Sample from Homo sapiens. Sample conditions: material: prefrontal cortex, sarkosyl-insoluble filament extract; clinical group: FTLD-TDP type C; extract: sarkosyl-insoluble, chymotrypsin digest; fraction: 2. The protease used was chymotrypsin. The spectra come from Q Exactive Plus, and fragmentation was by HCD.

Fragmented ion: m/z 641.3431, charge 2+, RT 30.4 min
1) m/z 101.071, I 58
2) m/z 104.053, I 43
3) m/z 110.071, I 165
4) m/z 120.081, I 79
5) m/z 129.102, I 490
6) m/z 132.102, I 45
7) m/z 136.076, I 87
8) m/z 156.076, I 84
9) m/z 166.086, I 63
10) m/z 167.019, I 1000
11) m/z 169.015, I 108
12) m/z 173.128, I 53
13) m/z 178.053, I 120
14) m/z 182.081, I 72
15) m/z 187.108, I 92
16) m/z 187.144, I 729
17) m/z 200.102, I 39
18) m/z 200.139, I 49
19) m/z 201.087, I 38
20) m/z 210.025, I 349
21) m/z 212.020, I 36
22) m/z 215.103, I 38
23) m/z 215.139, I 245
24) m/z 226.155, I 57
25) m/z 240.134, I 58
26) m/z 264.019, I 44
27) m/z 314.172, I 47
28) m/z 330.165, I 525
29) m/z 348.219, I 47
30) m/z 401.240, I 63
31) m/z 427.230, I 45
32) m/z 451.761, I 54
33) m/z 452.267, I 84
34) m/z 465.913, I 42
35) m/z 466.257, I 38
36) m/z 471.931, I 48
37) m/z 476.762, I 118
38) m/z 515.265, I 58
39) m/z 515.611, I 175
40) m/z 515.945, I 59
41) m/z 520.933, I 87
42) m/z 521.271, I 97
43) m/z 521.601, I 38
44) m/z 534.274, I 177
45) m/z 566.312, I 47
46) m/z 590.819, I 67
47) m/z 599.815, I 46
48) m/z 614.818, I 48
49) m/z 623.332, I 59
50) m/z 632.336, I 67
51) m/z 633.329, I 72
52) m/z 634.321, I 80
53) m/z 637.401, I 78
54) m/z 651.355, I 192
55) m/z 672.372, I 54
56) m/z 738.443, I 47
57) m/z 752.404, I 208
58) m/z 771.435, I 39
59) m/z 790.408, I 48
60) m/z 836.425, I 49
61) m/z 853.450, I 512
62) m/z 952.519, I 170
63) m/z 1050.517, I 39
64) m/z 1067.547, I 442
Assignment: TLDVTTGQRKY
Estimated probability: 99%
Chemical formula: C55H92N16O19
Calculated mass: 1280.6725 Da
Explained intensity: 47%
Backbone bonds with an ion: 7 of 10
Precursor neutral mass: 1280.672 Da
Order not fixed by the main ion series: G7-K10
Explained peaks: y(1) 182.081, y(5) 651.355, y(6) 752.404, y(7) 853.450, y(7)^2 427.230, y(8) 952.519, y(8)^2 476.762, y(9) 1067.547, y(9)^2 534.274, y(10)^2 590.819, b(2) 215.139, b(3) 330.165, y(7)-NH3 836.425, y(9)-NH3 1050.517, a(2) 187.144, precursor-H2O^2 632.336, internal-DV-CO 187.108, internal-DV 215.103, imm Q 101.071, imm Y 136.076